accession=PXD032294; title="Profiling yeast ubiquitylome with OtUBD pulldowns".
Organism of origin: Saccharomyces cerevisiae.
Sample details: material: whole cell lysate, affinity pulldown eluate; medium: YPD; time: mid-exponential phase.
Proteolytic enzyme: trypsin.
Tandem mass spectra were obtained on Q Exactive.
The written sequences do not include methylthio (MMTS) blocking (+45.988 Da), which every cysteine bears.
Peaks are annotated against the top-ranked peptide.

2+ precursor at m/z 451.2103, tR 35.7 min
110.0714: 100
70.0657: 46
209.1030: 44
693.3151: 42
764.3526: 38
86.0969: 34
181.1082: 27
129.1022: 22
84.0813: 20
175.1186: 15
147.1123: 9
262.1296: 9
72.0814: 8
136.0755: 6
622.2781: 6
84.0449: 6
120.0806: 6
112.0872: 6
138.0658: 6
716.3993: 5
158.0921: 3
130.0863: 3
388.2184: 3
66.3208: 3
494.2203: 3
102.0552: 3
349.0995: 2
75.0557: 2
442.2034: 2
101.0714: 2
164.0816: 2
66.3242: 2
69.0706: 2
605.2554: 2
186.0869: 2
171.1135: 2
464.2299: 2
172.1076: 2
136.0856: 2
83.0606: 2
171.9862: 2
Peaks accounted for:
175.1186	y1 +R
494.2203	y4 +CLG
622.2781	y5 +Q
693.3151	y6 +A
764.3526	y7 +A
209.1030	b2 +HA
158.0921	y1-17
605.2554	y5-17
262.1296	b3-18
181.1082	a2
442.2034	precursor-18^2
171.1135	int LG
349.0995	int AQC
84.0449	imm. Q-17
86.0969	imm. L/I
101.0714	imm. Q
110.0714	imm. H
112.0872	imm. R-17
Sequence: HAAQCLGR (confidence 0.99)
Modifications: only the fixed ones; Chemical formula: C35H60N14O10S2; Calculated monoisotopic mass: 900.4058 Da; Share of listed intensity explained: 69%; Protein: General transcription and DNA repair factor IIH helicase subunit XPD/RAD3 (RAD3, P06839); Protein's organism: Saccharomyces cerevisiae; Order not fixed by the main ion series: C5-G7